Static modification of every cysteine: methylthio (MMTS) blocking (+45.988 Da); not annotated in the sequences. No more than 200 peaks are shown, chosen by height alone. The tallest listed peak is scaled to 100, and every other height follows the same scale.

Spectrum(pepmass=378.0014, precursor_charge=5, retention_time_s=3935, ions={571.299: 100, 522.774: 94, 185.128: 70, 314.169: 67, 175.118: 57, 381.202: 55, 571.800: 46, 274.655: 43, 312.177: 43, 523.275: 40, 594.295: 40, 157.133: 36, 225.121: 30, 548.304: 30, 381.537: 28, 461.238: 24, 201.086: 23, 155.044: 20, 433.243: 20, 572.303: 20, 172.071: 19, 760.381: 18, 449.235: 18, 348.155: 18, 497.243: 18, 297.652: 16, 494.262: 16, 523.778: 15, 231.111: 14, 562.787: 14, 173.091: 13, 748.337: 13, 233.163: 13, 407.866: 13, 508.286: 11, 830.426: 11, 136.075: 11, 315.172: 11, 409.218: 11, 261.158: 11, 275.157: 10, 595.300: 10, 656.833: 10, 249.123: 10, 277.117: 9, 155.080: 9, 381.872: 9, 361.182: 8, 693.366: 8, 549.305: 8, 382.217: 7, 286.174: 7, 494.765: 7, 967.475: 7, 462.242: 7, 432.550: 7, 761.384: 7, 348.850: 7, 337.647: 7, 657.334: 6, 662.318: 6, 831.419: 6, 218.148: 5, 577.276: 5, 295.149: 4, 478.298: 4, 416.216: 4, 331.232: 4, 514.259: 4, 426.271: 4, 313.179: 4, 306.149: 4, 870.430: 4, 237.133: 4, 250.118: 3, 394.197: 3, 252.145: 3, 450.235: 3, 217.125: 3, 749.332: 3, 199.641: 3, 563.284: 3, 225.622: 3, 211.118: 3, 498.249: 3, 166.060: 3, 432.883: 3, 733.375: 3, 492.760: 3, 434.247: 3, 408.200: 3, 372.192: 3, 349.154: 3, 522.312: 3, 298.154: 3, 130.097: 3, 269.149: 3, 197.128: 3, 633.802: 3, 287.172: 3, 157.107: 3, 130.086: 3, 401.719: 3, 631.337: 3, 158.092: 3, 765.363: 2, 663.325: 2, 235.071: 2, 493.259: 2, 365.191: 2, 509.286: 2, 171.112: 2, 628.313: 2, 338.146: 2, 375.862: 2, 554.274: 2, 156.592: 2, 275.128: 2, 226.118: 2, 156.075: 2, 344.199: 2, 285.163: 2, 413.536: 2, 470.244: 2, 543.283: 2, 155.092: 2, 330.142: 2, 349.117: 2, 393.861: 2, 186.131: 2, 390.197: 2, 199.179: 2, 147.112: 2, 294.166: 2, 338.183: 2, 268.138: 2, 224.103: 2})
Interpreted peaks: int PG = 155.080, y2 2+ = 156.592, y1-H2O = 157.107, a2 = 157.133, y1-NH3 = 158.092, int LG = 171.112, int GN = 172.071, int AE-CO = 173.091, y1 = 175.118, b2 = 185.128, b2 13C = 186.131, int AE = 201.086, y3 2+ = 225.121, y3 2+ 13C = 225.622, int PGA = 226.118, int FL-CO = 233.163, int VH = 237.133, int EF-CO = 249.123, int FL = 261.158, y4 2+ = 274.655, y4 2+ 13C = 275.157, int EF = 277.117, a3 = 286.174, y2-H2O = 294.166, y2-NH3 = 295.149, y2 = 312.177, y2 13C = 313.179, b3 = 314.169, b3 13C = 315.172, int AEF-H2O = 330.142, int AEF = 348.155, y9 3+ = 348.850, int AEF 13C = 349.154, y10 3+ = 381.202, y10 3+ 13C = 381.537, y10 3+ 13C2 = 381.872, int PGAR = 382.217, a4 = 433.243, a4 13C = 434.247, y3 = 449.235, y3 13C = 450.235, b4 = 461.238, b4 13C = 462.242, y8 2+ = 494.262, y8 2+ 13C = 494.765, y9-NH3 2+ = 514.259, y9 2+ = 522.774, y9 2+ 13C = 523.275, y9 2+ 13C2 = 523.778, y4 = 548.304, y4 13C = 549.305, y10-NH3 2+ = 562.787, y10-NH3 2+ 13C = 563.284, y10 2+ = 571.299, y10 2+ 13C = 571.800, y10 2+ 13C2 = 572.303, int PGARPD = 594.295, int PGARPD 13C = 595.300, b6 = 631.337, y12 2+ = 656.833, y12 2+ 13C = 657.334, y6 = 760.381, y6 13C = 761.384
Best hit: IAEFLGNPGARPDVHHR 0.99
PTMs: none | Molecular formula: C83H128N28O23 | Error: -0.1 ppm | Matched intensity: 78% | Backbone bonds with an ion: 13 of 16 | From protein: Low-affinity Fe(2+) transport protein (FET4, P40988) | Species: Saccharomyces cerevisiae

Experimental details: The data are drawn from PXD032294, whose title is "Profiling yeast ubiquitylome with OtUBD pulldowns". Sample from Saccharomyces cerevisiae. The sample: material: whole cell lysate, affinity pulldown eluate; medium: YPD; time: mid-exponential phase. Enzyme used for proteolysis: trypsin. What were the spectra measured on? Q Exactive.